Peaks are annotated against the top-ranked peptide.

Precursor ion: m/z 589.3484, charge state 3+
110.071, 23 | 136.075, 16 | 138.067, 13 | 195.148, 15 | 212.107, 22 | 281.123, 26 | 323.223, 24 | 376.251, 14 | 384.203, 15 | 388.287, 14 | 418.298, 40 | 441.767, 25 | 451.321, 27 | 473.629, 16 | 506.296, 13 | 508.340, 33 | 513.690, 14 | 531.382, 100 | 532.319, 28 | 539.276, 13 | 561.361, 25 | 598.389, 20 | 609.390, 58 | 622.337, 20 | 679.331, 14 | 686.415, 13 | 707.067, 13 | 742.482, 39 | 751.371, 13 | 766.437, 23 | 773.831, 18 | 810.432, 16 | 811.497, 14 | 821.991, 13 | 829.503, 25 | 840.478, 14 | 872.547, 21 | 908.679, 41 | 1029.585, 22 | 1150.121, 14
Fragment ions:
451.321  y1
508.340  y2
609.390  y3
418.298  b1
531.382  b2
742.482  b5
829.503  b6
1029.585  b8
811.497  b6-18
Best match: [TMTpro]-ILPGGSAEQTGK[TMTpro] [0.99]
PTMs: a TMTpro tag on the N-terminus and a TMTpro tag on K12 | Molecular formula: C65[13C]14H134N16[15N]4O24 | Theoretical neutral mass: 1765.0231 Da | Precursor mass error: +0.2 ppm | Intensity explained: 39% | Protein match: Protein piccolo (PCLO, Q9Y6V0) | Organism: Homo sapiens

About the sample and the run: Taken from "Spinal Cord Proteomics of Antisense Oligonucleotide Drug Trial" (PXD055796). This sample is of Homo sapiens origin. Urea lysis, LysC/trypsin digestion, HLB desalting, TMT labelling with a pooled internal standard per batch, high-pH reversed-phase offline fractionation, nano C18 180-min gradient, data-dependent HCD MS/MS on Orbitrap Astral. The sample: run type: fraction series; material: spinal cord tissue; extract: high-pH reversed-phase peptide fraction; fraction: 05. Enzymatic digestion was performed using trypsin. Acquisition: HCD on Orbitrap Astral.